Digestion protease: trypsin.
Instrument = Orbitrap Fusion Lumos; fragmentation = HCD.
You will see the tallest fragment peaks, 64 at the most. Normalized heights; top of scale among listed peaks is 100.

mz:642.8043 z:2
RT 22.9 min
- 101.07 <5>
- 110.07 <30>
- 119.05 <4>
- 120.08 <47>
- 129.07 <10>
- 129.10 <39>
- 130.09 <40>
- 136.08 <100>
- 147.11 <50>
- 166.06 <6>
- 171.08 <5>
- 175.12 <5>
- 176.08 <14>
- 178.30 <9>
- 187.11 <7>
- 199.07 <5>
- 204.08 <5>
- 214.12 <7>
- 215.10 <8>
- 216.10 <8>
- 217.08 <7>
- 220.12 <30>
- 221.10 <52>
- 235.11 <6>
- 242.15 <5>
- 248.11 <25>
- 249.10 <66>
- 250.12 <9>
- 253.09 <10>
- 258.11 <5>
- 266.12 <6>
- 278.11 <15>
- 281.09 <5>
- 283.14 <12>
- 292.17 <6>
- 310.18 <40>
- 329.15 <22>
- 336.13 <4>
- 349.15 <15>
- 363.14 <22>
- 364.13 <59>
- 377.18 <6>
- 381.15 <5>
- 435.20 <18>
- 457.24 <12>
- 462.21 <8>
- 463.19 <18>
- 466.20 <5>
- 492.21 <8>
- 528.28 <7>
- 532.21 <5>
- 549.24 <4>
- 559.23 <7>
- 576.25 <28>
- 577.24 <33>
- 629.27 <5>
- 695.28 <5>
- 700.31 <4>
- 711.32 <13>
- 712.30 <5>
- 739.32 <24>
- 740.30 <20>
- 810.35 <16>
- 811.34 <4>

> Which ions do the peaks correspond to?
y1 +K	147.11
y2 +Y	310.18
y3 +F	457.24
y4 +A	528.28
b2 +QH	266.12
b3 +D	381.15
y1-H2O	129.10
y1-NH3	130.09
y2-H2O	292.17
b2-H2O	248.11
b2-NH3	249.10
b3-H2O	363.14
b3-NH3	364.13
b4-H2O	462.21
b4-NH3	463.19
b5-H2O	576.25
b5-NH3	577.24
b6-H2O	739.32
b6-NH3	740.30
b7-H2O	810.35
b7-NH3	811.34
a1	101.07
int. DV-CO	187.11
int. VN	214.12
int. DV	215.10
int. YA	235.11
int. NY-CO	250.12
int. HD	253.09
int. NY	278.11
int. DVN	329.15
int. NYA	349.15
int. VNY	377.18
int. HDVN	466.20
int. DVNY	492.21
imm(H)	110.07
imm(F)	120.08
imm(Y)	136.08

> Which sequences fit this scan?
* QHDVNYAFYK, almost certain, 99%

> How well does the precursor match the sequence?
Referenced to the computed m/z of 642.8040, the error is +0.4 ppm.

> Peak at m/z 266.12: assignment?
m/z: 266.12 | Ion: b2 | Description: the first 2 residues (QH), charge 1+

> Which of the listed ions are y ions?
y1, y2, y3 and y4.